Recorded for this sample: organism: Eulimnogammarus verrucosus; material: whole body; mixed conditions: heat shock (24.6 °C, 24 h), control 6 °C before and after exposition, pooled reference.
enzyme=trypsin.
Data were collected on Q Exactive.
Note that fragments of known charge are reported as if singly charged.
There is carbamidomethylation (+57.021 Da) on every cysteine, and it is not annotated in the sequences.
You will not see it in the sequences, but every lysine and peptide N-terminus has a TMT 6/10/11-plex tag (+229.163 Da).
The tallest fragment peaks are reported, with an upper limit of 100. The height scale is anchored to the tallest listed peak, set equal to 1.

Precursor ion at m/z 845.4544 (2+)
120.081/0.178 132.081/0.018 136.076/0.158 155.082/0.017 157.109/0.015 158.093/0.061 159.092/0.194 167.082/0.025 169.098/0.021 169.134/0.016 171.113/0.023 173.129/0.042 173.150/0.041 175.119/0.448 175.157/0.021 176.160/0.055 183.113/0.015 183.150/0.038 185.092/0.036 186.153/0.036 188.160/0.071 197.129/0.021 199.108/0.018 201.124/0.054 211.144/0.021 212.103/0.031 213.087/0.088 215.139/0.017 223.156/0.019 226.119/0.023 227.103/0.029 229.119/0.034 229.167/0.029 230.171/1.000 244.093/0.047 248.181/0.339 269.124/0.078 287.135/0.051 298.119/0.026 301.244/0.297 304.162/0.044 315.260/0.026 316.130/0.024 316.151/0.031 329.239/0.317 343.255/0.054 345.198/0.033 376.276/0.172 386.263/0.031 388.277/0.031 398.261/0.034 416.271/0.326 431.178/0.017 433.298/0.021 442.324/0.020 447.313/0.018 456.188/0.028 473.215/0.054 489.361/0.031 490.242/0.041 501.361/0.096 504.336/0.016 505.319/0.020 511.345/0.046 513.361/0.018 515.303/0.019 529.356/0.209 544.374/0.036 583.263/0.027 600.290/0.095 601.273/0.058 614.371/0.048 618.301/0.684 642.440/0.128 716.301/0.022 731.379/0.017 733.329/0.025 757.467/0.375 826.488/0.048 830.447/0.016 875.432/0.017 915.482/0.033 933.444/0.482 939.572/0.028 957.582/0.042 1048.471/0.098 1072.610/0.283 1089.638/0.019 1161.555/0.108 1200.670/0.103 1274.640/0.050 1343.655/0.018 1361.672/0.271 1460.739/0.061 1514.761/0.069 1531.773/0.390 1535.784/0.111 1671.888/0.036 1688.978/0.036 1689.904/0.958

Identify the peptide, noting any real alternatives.
VSILDSLDQWER (near certain, 99%)

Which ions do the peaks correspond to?
230.17 [intact tag] | 1689.90 [prec] | 618.30 [y4] | 933.44 [y7] | 175.12 [y1] | 757.47 [b5] | 416.27 [b2] | 329.24 [b1] | 301.24 [a1] | 1072.61 [b8] | 1361.67 [y11] | 529.36 [b3] | 159.09 [W immonium] | 642.44 [b4] | 1161.56 [y9] | 1200.67 [b9] | 1048.47 [y8] | 501.36 [a3] | 600.29 [y4-H2O] | 158.09 [y1-NH3] | 601.27 [y4-NH3] | 201.12 [SI internal] | 473.22 [y3-NH3] | 287.14 [y2-NH3] | 1274.64 [y10] | 826.49 [b6-H2O] | 244.09 [DQ internal] | 511.35 [b3-H2O] | 304.16 [y2] | 957.58 [b7] | 173.13 [SI-CO internal] | 490.24 [y3] | 229.12 [LD internal] | 398.26 [b2-H2O] | 388.28 [a2] | 316.15 [LDS internal] | 939.57 [b7-H2O] | 298.12 [WE-H2O internal] | 733.33 [y5] | 316.13 [WE internal] | 716.30 [y5-NH3] | 1343.66 [y11-H2O] | 431.18 [DSLD internal] | 183.11 [SI-H2O internal] | 157.11 [y1-H2O]

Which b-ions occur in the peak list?
b1, b2, b3, b4, b5, b7, b8 and b9.

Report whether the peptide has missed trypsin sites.
The peptide contains none.